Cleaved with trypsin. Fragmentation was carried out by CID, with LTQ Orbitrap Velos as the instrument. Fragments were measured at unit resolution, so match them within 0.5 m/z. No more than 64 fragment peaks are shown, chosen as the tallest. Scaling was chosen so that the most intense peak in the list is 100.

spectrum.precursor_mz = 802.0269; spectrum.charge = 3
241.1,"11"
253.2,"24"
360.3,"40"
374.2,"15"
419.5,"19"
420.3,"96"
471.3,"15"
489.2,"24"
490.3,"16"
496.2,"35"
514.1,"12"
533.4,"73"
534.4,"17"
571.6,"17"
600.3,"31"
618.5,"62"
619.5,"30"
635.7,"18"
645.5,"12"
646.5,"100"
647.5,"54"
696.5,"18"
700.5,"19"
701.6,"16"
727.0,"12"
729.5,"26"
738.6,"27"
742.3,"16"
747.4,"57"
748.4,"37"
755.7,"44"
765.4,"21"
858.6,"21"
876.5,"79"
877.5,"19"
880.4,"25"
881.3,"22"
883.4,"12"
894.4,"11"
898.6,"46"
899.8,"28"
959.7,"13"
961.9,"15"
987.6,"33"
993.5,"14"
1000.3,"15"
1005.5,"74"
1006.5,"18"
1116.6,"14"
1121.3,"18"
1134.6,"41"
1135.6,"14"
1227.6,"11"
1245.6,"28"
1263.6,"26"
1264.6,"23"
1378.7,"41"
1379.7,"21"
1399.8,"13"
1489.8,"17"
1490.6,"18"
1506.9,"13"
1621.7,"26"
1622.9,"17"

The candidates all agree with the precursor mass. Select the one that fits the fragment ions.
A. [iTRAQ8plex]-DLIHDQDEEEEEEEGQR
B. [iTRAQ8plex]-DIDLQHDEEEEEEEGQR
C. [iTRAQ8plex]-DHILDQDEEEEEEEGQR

Candidate A, [iTRAQ8plex]-DLIHDQDEEEEEEEGQR.

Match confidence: firm
Assignments:
- y3, 360.3
- y6 2+, 374.2
- b1, 420.3
- y4-H2O, 471.3
- y4, 489.2
- b6 2+, 514.1
- b2, 533.4
- b2 iso1, 534.4
- b7 2+, 571.6
- y5 or a3, 618.5
- b3, 646.5
- b3 iso1, 647.5
- b9 2+, 700.5
- y6-H2O, 729.5
- y6, 747.4
- y7, 876.5
- y7 iso1, 877.5
- b12 2+, 894.4
- b5, 898.6
- b5 iso1, 899.8
- y8, 1005.5
- y8 iso1, 1006.5
- y9, 1134.6
- y9 iso1, 1135.6
- y10-H2O, 1245.6
- y10, 1263.6
- y10 iso1, 1264.6
- y11, 1378.7
- y11 iso1, 1379.7
- b9, 1399.8
- y13, 1621.7
- y13 iso1, 1622.9